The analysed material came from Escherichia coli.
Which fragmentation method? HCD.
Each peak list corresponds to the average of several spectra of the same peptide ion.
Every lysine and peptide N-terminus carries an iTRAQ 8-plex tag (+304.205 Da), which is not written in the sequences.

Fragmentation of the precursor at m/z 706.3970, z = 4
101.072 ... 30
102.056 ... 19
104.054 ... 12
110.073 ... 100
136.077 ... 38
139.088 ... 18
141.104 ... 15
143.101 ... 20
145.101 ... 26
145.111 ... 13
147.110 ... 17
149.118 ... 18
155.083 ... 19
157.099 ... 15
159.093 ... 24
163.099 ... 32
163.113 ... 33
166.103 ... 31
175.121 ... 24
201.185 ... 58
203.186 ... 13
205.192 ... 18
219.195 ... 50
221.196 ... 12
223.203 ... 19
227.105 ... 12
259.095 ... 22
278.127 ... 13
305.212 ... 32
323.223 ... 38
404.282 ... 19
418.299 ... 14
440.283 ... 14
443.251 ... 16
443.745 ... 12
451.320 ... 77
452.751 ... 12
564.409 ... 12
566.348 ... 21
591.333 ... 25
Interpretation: NHFVTILGTIQGEQPGFIN[Deamidated]K (tentative) or N[Deamidated]HFVTILGTIQGEQPGFINK (doubtful)
The site of the modification is ambiguous.
Marked peaks, taking the likeliest candidate:
- immonium H, 110.073
- y1, 451.320
- whole tag, 305.212
- immonium Q, 101.072
- y2, 566.348
- immonium E, 102.056
- b5-H2O 2+, 443.251
- b5-NH3 2+, 443.745